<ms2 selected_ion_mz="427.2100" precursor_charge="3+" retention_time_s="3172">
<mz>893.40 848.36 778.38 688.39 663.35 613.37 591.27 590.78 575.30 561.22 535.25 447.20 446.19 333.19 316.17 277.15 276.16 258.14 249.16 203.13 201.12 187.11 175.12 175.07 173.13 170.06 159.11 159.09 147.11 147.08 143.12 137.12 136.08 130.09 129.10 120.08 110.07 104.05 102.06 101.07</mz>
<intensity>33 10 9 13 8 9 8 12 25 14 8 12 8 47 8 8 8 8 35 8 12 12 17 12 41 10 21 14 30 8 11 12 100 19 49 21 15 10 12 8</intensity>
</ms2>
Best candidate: VSSIN[Deamidated]DKSDWK
Certainty: secure
Runners-up: none close
Precursor mass error: -0.8 ppm; Bond coverage: 8 of 10; Source protein: Unconventional myosin-Ic (MYO1C, O00159); Location: 275-285; Observed mass: 1278.608 Da; Order not fixed by the main ion series: S3-I4, S8-D9
Fragment ions: 129.10 (y1-H2O), 333.19 (y2), 893.40 (y7), 147.11 (y1), 159.11 (a2), 130.09 (y1-NH3), 159.09 (imm. W), 590.78 (y10++), 447.20 (y7++), 187.11 (b2), 778.38 (y6), 316.17 (y2-NH3), 446.19 (internal-N[Deamidated]DKS), 535.25 (y4), 663.35 (y5)

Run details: Species of origin: Homo sapiens. Recorded for this sample: material: prostate tissue, formalin-fixed paraffin-embedded; method: Super-SILAC spike-in standard, SAX fractionation, Q Exactive; extract: whole cell protein extract, FASP digest. Protease: trypsin. Peptide fragmentation: HCD.